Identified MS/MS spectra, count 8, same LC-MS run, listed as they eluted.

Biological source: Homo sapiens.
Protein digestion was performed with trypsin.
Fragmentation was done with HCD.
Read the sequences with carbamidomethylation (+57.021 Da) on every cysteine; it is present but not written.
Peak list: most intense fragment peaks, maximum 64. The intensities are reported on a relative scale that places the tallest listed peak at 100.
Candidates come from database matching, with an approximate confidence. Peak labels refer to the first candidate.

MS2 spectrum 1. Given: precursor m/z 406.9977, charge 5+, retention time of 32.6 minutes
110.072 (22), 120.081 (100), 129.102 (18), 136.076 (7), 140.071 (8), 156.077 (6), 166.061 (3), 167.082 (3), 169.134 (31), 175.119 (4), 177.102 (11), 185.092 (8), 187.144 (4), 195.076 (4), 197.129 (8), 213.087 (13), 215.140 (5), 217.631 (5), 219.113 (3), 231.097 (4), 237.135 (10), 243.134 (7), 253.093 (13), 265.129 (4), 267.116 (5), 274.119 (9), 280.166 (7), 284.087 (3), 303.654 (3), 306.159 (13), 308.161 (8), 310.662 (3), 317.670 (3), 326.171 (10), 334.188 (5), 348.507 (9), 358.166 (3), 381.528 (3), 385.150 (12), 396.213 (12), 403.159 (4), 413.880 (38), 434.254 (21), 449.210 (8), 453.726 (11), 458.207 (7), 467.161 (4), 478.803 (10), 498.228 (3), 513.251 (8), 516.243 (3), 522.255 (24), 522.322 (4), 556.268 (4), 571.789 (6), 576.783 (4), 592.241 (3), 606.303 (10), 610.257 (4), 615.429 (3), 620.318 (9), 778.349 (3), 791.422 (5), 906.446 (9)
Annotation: y3 434.25, y3²⁺ 217.63, y5 606.30, y5²⁺ 303.65, y7 791.42, y7²⁺ 396.21, y8 906.45, y8²⁺ 453.73, y9²⁺ 522.26, y9³⁺ 348.51, y10²⁺ 571.79, y10³⁺ 381.53, y11²⁺ 620.32, y11³⁺ 413.88, b2 231.10, y1-H2O 129.10, y9-H2O²⁺ 513.25, b2-H2O 213.09, b3-H2O 326.17, PV-CO internal 169.13, TL-CO internal 187.14, PV internal 197.13, TL internal 215.14, VH internal 237.14, LE internal 243.13, HD internal 253.09, PVH internal 334.19, imm(H) 110.07, imm(F) 120.08
Likeliest peptide: ETLEDGFPVHDGKGDMRK [90%]
Formula: C86H135N25O30S

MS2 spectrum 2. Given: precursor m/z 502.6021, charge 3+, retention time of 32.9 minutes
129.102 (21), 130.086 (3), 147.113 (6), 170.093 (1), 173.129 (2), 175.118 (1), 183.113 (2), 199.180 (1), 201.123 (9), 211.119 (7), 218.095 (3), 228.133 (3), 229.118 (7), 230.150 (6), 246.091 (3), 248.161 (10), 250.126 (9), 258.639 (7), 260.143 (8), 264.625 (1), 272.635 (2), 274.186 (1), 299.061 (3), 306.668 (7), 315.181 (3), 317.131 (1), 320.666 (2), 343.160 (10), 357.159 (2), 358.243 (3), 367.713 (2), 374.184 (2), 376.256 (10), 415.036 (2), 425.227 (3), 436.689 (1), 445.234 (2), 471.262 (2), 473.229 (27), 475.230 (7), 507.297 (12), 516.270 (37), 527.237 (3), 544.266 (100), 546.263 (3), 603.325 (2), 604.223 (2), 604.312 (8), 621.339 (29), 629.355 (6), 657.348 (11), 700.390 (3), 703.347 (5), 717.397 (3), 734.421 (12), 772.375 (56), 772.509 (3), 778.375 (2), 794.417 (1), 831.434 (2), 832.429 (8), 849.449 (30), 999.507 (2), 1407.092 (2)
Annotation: y1 147.11, y2 248.16, y3 376.26, y4 507.30, y5 621.34, y6 734.42, y6²⁺ 367.71, y7 849.45, y7²⁺ 425.23, b4 473.23, b5 544.27, b5²⁺ 272.64, b6 657.35, b7 772.38, b9 999.51, y1-H2O 129.10, y1-NH3 130.09, y2-H2O 230.15, y3-H2O 358.24, y5-H2O 603.33, y5-NH3 604.31, y6-NH3 717.40, y7-H2O 831.43, y7-NH3 832.43, b2-NH3 211.12, b5-NH3 527.24, b6-NH3²⁺ 320.67, a4 445.23, a5 516.27, a6 629.36, LD-CO internal 201.12, MN-CO internal 218.10, LN internal 228.13, LD internal 229.12, MN internal 246.09, MK internal 260.14, DLN internal 343.16, NMK internal 374.18, NMKT internal 475.23
Likeliest peptide: ARMNALDLNMKTK [99%]
Formula: C62H112N20O19S2

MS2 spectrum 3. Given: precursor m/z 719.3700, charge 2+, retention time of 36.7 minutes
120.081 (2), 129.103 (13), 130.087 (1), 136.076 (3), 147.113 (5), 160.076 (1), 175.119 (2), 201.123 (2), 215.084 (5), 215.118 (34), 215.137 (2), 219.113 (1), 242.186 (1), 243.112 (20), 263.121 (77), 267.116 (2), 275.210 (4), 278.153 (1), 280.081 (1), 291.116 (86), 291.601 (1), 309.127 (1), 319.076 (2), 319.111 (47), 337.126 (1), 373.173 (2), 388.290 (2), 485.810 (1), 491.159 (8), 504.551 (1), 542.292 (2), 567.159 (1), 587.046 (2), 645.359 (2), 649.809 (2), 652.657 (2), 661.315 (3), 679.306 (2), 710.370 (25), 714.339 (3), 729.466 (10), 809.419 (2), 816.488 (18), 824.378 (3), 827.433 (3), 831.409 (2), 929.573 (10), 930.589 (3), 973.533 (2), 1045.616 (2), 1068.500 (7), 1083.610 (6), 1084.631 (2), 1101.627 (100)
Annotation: y1 147.11, y2 275.21, y3 388.29, y7 729.47, y8 816.49, y9 929.57, y11 1101.63, b2 337.13, y1-H2O 129.10, y1-NH3 130.09, y11-H2O 1083.61, b2-H2O 319.11, b4-H2O 491.16, a2 309.13, prec-H2O²⁺ 710.37, LS internal 201.12, LK internal 242.19, GDLS internal 373.17, imm(Y) 136.08
Likeliest peptide: [Acetyl]-YMGDLSGGQVLKK [90%]
Formula: C63H104N16O20S

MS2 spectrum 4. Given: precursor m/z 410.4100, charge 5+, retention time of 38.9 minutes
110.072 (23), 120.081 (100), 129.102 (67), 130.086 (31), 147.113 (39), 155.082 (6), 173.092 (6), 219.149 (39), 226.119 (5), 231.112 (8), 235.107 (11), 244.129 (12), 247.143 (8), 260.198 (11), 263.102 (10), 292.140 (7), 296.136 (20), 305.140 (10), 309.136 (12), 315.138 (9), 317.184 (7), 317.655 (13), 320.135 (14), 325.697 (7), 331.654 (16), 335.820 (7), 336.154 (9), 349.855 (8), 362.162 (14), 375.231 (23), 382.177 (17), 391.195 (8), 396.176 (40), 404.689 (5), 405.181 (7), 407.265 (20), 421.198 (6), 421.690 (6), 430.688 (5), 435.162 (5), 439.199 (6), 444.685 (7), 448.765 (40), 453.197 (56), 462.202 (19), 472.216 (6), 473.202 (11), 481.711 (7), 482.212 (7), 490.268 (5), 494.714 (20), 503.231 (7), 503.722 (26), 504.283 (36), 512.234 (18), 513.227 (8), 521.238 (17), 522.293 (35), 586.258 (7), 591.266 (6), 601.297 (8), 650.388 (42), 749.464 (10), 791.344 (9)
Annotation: y1 147.11, y2 260.20, y3 407.27, y4 522.29, y5 650.39, y5²⁺ 325.70, y6²⁺ 375.23, y7²⁺ 448.77, b5²⁺ 305.14, b7²⁺ 405.18, b8²⁺ 462.20, y1-H2O 129.10, y1-NH3 130.09, y4-H2O 504.28, y5-NH3²⁺ 317.18, b3-H2O 320.14, b4-H2O 435.16, b5-H2O 591.27, b5-H2O²⁺ 296.14, b6-H2O²⁺ 331.65, b7-H2O 791.34, b7-H2O²⁺ 396.18, b8-H2O²⁺ 453.20, b9-H2O²⁺ 503.72, a2 173.09, FV-CO internal 219.15, DF-CO internal 235.11, KD internal 244.13, FV internal 247.14, DF internal 263.10, KDF internal 391.20, DRAE internal 472.22, ENTQ internal 473.20, FVKD internal 490.27, imm(H) 110.07, imm(F) 120.08
Likeliest peptide: EAHDRAENTQFVKDFLK [99%]
Formula: C90H138N26O29

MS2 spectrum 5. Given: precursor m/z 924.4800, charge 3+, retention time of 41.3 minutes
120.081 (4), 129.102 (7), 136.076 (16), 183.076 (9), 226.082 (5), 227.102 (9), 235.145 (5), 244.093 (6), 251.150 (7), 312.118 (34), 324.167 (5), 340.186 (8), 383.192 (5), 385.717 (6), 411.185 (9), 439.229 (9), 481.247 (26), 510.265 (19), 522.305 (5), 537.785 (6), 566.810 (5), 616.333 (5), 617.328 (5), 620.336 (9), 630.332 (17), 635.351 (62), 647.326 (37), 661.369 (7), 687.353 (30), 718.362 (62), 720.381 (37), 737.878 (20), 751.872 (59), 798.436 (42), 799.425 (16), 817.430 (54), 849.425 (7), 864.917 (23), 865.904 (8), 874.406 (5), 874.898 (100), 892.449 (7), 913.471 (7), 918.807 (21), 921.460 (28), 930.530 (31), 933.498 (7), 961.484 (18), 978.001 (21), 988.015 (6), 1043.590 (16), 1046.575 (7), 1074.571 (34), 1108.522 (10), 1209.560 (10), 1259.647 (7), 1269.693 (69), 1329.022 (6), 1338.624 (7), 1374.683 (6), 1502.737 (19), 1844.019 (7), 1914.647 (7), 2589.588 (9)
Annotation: y3 439.23, y4 510.27, y5 647.33, y5²⁺ 324.17, y6 718.36, y7 817.43, y8 930.53, y9 1043.59, y9²⁺ 522.31, y11 1269.69, y11²⁺ 635.35, y15²⁺ 849.43, b5 661.37, b6 798.44, b7 961.48, b7²⁺ 481.25, b8 1074.57, b8²⁺ 537.79, b10 1259.65, b10²⁺ 630.33, b11²⁺ 687.35, b12 1502.74, b12²⁺ 751.87, b14²⁺ 864.92, b15²⁺ 921.46, b16²⁺ 978.00, y7-H2O 799.43, a2 235.15, a7 933.50, a8 1046.58, prec-NH3³⁺ 918.81, NE-H2O internal 226.08, EP internal 227.10, NE internal 244.09, IH internal 251.15, PEL internal 340.19, imm(Y) 136.08
Likeliest peptide: YVERIHYIGQNEPELLVAHAYTR [99%]
Formula: C126H191N35O36

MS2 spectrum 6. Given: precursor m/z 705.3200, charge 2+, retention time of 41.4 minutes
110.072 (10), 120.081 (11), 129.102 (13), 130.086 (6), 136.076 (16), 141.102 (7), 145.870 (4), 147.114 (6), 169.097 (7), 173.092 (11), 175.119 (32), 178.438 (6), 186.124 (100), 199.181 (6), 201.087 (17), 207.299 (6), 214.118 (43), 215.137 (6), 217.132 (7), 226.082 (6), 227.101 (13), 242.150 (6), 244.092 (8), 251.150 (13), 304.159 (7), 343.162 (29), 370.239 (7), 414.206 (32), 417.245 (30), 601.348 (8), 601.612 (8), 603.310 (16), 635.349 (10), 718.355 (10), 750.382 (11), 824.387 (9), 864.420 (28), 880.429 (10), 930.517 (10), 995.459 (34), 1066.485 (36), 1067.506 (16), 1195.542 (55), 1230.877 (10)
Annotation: y1 175.12, y2 304.16, y3 417.25, y5 603.31, y6 750.38, y7 864.42, y8 995.46, y10 1195.54, b2 214.12, b3 343.16, a2 186.12, EA-CO internal 173.09, EA internal 201.09, imm(F) 120.08
Likeliest peptide: NVEAMNFADIER at M+1 [90%]
Formula: C59H93N17O21S

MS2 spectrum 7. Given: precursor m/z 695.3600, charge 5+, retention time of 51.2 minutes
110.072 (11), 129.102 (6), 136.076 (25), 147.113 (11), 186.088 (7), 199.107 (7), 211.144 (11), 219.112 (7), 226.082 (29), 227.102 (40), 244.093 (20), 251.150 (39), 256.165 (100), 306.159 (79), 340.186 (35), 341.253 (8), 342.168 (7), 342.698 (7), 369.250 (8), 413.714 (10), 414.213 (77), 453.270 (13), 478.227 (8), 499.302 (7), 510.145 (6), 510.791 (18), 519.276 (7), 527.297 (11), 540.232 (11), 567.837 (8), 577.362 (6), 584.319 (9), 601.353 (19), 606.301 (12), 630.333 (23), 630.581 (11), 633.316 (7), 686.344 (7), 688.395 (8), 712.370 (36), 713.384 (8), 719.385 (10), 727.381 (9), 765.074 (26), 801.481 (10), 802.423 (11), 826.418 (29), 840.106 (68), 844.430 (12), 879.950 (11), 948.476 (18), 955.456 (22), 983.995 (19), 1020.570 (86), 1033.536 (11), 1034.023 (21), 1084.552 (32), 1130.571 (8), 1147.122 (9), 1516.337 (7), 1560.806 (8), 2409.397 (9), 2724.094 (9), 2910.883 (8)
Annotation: y1 147.11, y7 688.40, y8 801.48, y15²⁺ 844.43, y16²⁺ 879.95, y17²⁺ 948.48, y18²⁺ 984.00, y19²⁺ 1033.54, y23³⁺ 840.11, b2 251.15, b3 414.21, b4 527.30, b5 584.32, b6 712.37, b7 826.42, b7²⁺ 413.71, b8 955.46, b8²⁺ 478.23, y1-H2O 129.10, y3-H2O 341.25, b14-NH3 1560.81, a4 499.30, PEL internal 340.19, PELL internal 453.27, imm(H) 110.07, imm(Y) 136.08
Likeliest peptide: IHYIGQNEPELLVAHAYTRYMGDLSGGQVLK [99%]
Formula: C156H242N42O46S

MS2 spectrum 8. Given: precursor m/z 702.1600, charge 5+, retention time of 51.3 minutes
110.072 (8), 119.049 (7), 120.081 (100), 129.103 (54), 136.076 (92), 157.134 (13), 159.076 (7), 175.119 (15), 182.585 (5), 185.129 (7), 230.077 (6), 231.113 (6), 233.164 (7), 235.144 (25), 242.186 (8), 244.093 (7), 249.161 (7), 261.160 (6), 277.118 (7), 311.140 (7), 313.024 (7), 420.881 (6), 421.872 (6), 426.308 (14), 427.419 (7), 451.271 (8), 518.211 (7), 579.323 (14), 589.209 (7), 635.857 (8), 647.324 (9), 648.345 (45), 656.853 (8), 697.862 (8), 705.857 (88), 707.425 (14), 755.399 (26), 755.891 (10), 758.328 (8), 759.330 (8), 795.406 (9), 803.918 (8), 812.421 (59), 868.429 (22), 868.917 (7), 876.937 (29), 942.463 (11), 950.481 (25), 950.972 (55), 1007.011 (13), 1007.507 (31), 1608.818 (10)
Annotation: y1 175.12, y3 451.27, y4 579.32, y5 707.43, y10²⁺ 648.35, y11²⁺ 705.86, y12²⁺ 755.40, y13²⁺ 812.42, y14²⁺ 876.94, y15²⁺ 950.48, y16²⁺ 1007.01, b2 185.13, b4 426.31, b15²⁺ 803.92, y14-NH3²⁺ 868.43, b13-H2O²⁺ 656.85, b15-NH3²⁺ 795.41, a2 157.13, TG internal 159.08, DN internal 230.08, LF-CO internal 233.16, LK internal 242.19, EN internal 244.09, LF internal 261.16, FE internal 277.12, FY internal 311.14, imm(F) 120.08, imm(Y) 136.08, y16²⁺ iso1 1007.51
Likeliest peptide: ALKLPSTGEGTQFYLFENVDNAQQFKQLYR at M+1 [85%]
Formula: C160H241N41O48